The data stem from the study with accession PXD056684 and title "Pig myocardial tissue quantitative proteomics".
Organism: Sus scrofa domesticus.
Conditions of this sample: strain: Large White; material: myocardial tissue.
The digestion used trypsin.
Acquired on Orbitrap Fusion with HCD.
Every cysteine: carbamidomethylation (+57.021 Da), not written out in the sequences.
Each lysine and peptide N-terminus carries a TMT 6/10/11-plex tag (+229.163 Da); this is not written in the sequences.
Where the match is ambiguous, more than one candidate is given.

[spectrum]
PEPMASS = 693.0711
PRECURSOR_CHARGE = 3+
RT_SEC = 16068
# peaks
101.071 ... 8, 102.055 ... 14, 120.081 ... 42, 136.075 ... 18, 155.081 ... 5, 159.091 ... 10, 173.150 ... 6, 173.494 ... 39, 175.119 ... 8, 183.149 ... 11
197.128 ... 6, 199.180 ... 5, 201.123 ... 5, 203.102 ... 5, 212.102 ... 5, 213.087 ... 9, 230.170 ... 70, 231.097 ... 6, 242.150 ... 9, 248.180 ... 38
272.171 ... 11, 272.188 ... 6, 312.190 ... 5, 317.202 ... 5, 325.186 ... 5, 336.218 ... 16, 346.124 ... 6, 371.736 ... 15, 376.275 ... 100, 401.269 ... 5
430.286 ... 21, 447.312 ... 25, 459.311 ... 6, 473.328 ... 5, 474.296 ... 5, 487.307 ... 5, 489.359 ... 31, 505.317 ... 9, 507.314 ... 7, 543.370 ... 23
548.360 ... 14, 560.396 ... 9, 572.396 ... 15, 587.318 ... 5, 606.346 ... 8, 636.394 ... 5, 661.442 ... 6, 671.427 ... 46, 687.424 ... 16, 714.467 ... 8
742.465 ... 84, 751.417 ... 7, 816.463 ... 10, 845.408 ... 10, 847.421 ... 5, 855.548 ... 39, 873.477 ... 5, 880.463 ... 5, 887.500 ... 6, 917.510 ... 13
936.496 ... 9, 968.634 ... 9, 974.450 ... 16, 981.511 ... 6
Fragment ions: 376.275 y1; 742.465 b5; 230.170 intact tag; 671.427 b4; 855.548 b6; 489.359 y2; 543.370 b3; 430.286 b2; 687.424 y4-CH4SO; 572.396 y3-CH4SO; 102.055 E immonium; 917.510 y6-CH4SO; 816.463 y5-CH4SO; 968.634 b7; 101.071 Q immonium; 714.467 a5; 751.417 y4; 981.511 y6; 346.124 internal-TED; 636.394 y3; 317.202 b1; 880.463 y5
Ranked matches: {"SLLQAILQTEDM[Oxidation]LK": "almost certain"}
Modified residues: oxidation on M12
Molecular formula: C86[13C]8H163N19[15N]2O28S
Calculated monoisotopic mass: 2076.1906 Da
Intensity explained: 55%
Bonds covered: 13 of 13
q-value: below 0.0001
Order taken from the database: none